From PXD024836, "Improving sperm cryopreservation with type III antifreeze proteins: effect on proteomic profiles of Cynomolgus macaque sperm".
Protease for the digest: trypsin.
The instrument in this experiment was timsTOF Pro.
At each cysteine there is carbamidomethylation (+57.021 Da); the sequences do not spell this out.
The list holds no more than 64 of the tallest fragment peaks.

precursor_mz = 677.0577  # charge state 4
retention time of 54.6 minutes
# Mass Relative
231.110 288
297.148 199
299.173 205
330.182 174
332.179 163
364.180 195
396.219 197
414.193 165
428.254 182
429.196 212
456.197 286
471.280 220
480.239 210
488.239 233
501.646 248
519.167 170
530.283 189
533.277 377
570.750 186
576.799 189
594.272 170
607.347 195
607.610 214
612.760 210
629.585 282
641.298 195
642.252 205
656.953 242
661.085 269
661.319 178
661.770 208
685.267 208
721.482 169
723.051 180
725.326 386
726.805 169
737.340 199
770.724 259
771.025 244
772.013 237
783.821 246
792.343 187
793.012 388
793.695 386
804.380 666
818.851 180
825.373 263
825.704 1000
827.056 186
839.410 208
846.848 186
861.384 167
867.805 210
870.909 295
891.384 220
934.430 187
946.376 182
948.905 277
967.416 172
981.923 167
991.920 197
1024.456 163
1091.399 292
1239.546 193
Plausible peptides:
* MVVSQIDGHMSGQMVEHLMNSVM(ox)K with an M+1 precursor, very low
Peak annotations:
| m/z | ion |
|---|---|
| 231.110 | b2 |
| 330.182 | b3 |
| 480.239 | y4 |
| 488.239 | y8^2 |
| 725.326 | y6 |
| 792.343 | y21^3 |
| 804.380 | b22^3 |
| 825.373 | y22^3 |
| 825.704 | y22^3 M+1 |
| 981.923 | b18-NH3^2 |